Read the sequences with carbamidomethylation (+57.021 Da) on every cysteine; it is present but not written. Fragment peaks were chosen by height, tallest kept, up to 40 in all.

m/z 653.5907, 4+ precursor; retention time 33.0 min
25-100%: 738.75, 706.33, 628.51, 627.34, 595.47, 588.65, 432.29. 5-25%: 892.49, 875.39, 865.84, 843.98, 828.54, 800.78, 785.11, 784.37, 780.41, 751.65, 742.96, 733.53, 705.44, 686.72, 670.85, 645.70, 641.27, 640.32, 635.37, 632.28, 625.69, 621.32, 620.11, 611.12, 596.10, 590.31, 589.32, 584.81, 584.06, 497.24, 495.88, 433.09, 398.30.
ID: LFHVSEDPSDLNEKHPNLVHKR (confidence 0.90)
Explained intensity: 32% | Bond coverage: 8 of 21 | From protein: Glycogen debranching enzyme (AGL, P35573) | Position in protein: 1338-1359 | Residues the ladder does not order: L1-H3, S5-D7, N12-H15, P16-R22
Peak labels: 398.30 b3; 432.29 y7^2; 495.88 y12^3; 497.24 b4; 595.47 y15^3; 686.72 y11^2; 738.75 y19^3; 800.78 y13^2; 828.54 b7; 843.98 y14^2; 875.39 b15^2; 892.49 y15^2

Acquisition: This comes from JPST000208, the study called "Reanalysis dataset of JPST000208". Species of origin: Homo sapiens. Cleavage enzyme: trypsin. Instrument used: LTQ Orbitrap Velos. Fragments were measured at unit resolution, so match them within 0.5 m/z.